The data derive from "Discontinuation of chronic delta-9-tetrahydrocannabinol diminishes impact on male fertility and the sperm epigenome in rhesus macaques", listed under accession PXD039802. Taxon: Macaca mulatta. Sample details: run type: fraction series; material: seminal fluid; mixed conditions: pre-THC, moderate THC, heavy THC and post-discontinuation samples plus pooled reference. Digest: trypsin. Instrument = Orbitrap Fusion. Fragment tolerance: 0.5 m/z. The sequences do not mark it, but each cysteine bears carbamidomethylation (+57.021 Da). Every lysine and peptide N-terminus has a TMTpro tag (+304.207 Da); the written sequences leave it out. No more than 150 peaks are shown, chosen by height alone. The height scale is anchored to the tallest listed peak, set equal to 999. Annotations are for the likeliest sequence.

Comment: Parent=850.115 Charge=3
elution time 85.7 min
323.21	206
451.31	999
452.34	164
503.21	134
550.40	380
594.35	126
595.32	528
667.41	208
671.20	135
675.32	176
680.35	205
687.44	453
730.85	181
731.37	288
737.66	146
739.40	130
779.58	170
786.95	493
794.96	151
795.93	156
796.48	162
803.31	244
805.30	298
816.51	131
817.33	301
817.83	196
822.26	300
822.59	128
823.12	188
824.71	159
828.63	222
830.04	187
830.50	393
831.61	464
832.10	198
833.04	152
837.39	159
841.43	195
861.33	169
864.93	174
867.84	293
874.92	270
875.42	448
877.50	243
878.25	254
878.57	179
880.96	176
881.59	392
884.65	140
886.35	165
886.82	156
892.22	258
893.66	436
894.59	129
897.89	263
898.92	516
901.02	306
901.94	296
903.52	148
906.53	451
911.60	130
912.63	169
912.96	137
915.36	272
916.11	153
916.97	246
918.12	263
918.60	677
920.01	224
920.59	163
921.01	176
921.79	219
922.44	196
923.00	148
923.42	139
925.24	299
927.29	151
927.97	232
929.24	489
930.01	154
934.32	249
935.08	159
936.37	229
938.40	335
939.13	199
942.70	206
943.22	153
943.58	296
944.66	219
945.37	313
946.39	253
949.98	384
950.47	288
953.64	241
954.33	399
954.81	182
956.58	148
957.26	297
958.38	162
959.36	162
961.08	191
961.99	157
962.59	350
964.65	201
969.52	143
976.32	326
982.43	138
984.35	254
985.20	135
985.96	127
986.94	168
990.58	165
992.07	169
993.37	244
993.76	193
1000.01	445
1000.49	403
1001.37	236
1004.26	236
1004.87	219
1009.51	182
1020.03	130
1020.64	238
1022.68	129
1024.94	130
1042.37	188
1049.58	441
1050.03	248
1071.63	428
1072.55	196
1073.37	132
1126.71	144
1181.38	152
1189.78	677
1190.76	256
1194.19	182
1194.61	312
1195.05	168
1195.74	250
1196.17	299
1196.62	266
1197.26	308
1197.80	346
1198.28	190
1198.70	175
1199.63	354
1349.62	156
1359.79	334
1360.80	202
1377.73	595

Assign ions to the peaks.
y(1) at 451.31; y(2) at 550.40; y(7)^2+ at 595.32; b(3) at 667.41; y(8)^2+ at 675.32; b(8)^2+ at 680.35; y(3) at 687.44; y(9)^2+ at 739.40; y(4) at 816.51; b(4) at 830.50; b(5) at 943.58; b(5) M+1 at 944.66; b(13)^2+ at 1000.01; b(6) at 1071.63; b(6) M+1 at 1072.55; y(7) at 1189.78; y(7) M+1 at 1190.76; b(7) at 1199.63; y(8) at 1349.62; b(8) at 1359.79; b(8) M+1 at 1360.80

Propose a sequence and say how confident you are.
FSQYLQQCPFEEHVK
Posterior probability: 99%
Close rivals: -

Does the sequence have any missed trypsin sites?
The peptide contains none.

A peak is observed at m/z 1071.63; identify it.
The ion observed at m/z 1071.63 is b(6). It represents the first 6 residues (FSQYLQ), charge 1+.

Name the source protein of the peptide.
Albumin (ALB, Q28522), residues 43 to 57; it is shared, with other genes numbering 1.